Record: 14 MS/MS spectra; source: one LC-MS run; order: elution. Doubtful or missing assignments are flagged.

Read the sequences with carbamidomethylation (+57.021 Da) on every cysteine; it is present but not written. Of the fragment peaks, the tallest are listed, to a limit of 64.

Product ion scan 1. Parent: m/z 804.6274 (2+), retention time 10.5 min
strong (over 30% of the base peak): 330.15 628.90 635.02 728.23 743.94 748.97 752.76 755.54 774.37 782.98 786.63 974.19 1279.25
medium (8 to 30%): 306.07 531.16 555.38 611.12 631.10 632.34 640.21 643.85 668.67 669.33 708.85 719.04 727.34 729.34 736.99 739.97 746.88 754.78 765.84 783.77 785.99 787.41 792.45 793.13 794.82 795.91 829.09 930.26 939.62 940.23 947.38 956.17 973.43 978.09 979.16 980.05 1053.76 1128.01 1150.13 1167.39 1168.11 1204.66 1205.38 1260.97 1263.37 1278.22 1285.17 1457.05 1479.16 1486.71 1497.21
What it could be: no reliable match
Measured neutral mass: 1607.240 Da

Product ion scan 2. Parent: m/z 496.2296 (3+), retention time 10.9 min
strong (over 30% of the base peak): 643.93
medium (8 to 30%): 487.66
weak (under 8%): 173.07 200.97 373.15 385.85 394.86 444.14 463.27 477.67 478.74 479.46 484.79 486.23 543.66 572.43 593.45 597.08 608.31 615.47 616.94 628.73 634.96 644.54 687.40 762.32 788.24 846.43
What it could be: no confident match
Measured neutral mass: 1485.667 Da

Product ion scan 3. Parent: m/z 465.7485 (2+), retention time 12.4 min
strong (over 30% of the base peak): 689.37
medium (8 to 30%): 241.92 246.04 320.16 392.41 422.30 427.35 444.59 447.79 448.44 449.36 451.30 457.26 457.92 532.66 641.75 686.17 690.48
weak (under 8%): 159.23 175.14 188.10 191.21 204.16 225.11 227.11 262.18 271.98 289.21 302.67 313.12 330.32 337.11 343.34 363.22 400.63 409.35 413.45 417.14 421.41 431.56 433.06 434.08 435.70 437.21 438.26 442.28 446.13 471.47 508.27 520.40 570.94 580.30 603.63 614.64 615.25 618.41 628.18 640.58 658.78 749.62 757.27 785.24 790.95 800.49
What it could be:
1. LQAINEDK | 0.50
Measured neutral mass: 929.482 Da
Annotated peaks:
225.11: b2-NH3
241.92: b2
262.18: y2
313.12: b3
618.41: y5
689.37: y6
690.48: y6 13C

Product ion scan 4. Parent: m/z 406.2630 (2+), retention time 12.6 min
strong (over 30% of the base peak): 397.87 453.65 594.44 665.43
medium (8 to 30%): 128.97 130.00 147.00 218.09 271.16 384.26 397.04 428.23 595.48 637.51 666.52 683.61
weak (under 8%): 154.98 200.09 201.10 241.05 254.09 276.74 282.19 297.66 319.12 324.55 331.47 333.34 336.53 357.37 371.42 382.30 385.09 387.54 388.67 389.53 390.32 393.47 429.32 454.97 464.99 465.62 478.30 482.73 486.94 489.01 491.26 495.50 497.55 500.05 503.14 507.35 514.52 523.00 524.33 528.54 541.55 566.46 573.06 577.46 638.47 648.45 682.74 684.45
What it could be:
1. NRIPLAK | 0.85
Matched intensity: 56%; Backbone bonds with an ion: 4 of 6; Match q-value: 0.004; Source protein: Aldehyde-alcohol dehydrogenase (adhE, A0A136WFY6); Measured neutral mass: 810.511 Da; Order not fixed by the main ion series: N1-R2, P4-L5
Annotated peaks:
128.97: y1-H2O
147.00: y1
218.09: y2
254.09: b2-NH3
271.16: b2
384.26: b3
385.09: b3 13C
397.04: precursor-H2O++
428.23: y4
429.32: y4 13C
524.33: y5-NH3
577.46: b5-NH3
594.44: b5
595.48: b5 13C
637.51: a6
648.45: b6-NH3
665.43: b6
666.52: b6 13C

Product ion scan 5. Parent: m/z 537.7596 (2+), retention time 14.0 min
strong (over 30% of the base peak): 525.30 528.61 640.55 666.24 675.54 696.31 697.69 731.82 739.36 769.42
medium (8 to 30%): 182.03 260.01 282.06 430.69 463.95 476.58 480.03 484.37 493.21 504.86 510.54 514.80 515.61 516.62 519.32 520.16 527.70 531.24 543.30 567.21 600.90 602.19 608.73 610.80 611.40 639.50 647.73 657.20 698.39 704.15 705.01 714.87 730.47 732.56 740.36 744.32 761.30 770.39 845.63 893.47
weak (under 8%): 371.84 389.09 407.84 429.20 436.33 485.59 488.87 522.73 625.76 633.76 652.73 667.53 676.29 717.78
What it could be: no peptide assigned
Measured neutral mass: 1073.505 Da

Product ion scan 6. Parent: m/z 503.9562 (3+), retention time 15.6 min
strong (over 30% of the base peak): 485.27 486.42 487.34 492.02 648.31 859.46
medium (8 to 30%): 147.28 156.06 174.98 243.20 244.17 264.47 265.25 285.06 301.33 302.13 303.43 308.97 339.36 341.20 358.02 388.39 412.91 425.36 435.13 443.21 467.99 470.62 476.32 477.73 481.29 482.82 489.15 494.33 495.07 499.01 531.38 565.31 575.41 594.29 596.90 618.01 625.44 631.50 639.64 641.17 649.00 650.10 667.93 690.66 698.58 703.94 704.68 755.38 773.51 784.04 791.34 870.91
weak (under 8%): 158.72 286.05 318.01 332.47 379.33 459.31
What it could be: no reliable match
Measured neutral mass: 1508.847 Da

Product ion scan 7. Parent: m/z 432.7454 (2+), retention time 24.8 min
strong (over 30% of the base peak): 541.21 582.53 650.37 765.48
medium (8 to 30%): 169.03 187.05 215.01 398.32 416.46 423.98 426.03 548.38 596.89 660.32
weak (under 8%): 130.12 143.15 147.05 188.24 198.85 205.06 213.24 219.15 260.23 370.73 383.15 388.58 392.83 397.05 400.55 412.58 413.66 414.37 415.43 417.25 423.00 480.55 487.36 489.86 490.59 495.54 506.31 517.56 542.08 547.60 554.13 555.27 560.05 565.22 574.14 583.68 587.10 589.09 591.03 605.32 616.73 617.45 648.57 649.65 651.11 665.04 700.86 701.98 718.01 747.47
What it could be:
1. VDYNLLK | 0.65
Measured neutral mass: 863.476 Da
Annotated peaks:
130.12: y1-NH3
147.05: y1
187.05: a2
215.01: b2
260.23: y2
423.98: precursor-H2O++
487.36: y4
605.32: b5
650.37: y5
747.47: y6-H2O
765.48: y6

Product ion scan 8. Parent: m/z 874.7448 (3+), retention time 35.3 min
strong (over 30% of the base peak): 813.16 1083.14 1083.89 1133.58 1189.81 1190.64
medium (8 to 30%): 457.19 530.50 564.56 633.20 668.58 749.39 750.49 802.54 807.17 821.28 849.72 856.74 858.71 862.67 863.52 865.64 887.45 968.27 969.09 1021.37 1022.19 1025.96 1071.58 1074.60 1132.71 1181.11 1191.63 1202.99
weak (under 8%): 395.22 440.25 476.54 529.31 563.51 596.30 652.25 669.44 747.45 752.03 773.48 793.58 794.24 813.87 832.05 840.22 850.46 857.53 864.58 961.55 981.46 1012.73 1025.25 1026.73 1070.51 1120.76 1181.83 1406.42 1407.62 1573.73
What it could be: unknown
Measured neutral mass: 2621.213 Da

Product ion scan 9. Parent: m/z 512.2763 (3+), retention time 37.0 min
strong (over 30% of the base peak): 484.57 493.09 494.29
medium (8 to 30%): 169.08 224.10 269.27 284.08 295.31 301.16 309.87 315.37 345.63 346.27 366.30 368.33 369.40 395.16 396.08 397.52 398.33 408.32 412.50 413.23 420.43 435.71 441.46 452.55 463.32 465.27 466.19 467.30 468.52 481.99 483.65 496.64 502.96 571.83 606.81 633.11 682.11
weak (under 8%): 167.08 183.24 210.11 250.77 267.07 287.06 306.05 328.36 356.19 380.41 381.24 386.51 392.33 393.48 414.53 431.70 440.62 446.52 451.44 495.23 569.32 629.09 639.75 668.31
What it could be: unidentified
Measured neutral mass: 1533.807 Da

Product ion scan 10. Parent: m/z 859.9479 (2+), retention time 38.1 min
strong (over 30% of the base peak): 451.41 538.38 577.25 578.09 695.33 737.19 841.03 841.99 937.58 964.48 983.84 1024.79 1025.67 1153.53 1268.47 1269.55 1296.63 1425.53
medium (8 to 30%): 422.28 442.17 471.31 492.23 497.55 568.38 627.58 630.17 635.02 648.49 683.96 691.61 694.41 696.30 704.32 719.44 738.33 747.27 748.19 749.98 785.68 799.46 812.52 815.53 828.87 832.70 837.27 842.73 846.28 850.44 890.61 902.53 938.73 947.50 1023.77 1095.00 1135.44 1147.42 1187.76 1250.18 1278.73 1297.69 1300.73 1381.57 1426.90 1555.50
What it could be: no reliable match
Measured neutral mass: 1717.881 Da

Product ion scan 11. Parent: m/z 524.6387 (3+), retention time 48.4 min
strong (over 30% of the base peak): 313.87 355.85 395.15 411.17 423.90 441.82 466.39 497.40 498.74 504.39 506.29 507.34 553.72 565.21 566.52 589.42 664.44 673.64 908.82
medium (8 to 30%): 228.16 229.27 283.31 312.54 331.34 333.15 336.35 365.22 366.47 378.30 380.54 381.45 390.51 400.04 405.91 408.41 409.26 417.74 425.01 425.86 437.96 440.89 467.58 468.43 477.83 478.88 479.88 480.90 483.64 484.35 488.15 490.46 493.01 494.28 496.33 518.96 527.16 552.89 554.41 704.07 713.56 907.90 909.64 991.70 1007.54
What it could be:
1. LIAGLPLDDVVAFTK | 0.99
Matched intensity: 36%; Backbone bonds with an ion: 7 of 14; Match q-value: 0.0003; Source protein: Chaperone protein HtpG (htpG, A0A1F2PP15); Measured neutral mass: 1570.894 Da; Order not fixed by the main ion series: A3-L5, P6-D8, F13-T14
Annotated peaks:
283.31: y5++ or b6++
390.51: y7++
395.15: y3
466.39: y4
467.58: y4 13C
468.43: b5
504.39: y9++ or b10++
518.96: precursor-H2O+++
552.89: y10++
553.72: b11++
565.21: y5 or b6
589.42: b12++
664.44: y6
673.64: y13++
713.56: b14++
1007.54: y9 or b10

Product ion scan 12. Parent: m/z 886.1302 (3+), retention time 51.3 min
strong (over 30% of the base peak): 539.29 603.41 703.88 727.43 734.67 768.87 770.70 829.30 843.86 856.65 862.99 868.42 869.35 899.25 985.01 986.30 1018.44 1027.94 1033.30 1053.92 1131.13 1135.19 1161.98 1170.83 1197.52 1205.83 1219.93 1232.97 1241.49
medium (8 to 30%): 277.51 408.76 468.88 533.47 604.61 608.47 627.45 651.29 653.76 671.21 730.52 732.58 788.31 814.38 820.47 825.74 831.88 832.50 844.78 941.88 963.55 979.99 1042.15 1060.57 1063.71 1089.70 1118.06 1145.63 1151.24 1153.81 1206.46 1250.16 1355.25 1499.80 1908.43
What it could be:
1. EILAFTVTEIIHGTEAAQEAQSAAR | 0.85
Matched intensity: 28%; Backbone bonds with an ion: 10 of 24; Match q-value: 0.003; Source protein: Tyrosine--tRNA ligase (tyrS, A0A1F2PKD1); Measured neutral mass: 2655.369 Da; Order not fixed by the main ion series: E1-L3, A4-F5, T6-V7, T8-I10, I11-A17, A20-S22
Annotated peaks:
603.41: y6
703.88: b13-H2O++
732.58: y7
770.70: y15++
899.25: b17++
941.88: y18++
1027.94: b19++
1042.15: y20++
1089.70: a10
1118.06: b21-H2O++
1151.24: y22++
1170.83: b22++
1206.46: b23++
1241.49: b24++

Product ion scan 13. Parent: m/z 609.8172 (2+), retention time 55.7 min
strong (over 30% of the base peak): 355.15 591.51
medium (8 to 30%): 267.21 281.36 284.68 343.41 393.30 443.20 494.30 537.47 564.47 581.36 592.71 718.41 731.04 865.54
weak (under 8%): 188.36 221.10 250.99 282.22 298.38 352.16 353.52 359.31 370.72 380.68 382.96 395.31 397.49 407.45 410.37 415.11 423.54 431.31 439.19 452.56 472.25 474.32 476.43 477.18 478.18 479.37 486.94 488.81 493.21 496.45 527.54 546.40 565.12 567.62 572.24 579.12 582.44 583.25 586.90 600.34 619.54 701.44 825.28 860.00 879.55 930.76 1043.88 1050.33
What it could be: not identified
Measured neutral mass: 1217.620 Da

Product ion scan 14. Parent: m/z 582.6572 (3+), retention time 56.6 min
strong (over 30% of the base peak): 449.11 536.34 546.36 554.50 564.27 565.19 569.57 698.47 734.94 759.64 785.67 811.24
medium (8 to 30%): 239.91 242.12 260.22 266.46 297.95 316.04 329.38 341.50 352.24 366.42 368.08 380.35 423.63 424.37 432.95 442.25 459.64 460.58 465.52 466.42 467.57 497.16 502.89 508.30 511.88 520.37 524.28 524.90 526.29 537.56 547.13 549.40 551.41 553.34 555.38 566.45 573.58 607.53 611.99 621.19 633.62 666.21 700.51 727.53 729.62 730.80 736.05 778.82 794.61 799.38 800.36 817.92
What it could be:
1. LNMPELLAEQFSILK | 0.60
Measured neutral mass: 1744.950 Da
Annotated peaks:
260.22: y2
432.95: y7++ or b8-H2O++
524.90: y9++
607.53: y5
698.47: b6
734.94: b13-H2O++

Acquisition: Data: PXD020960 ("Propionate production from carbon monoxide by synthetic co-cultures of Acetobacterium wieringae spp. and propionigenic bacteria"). Organisms in this study: Acetobacterium wieringae and Anaerotignum neopropionicum DSM 3847. Proteins were subjected to digestion with trypsin. Acquisition details: instrument LTQ Orbitrap, fragmentation CID. MS2 resolution: low (0.5 m/z tolerance).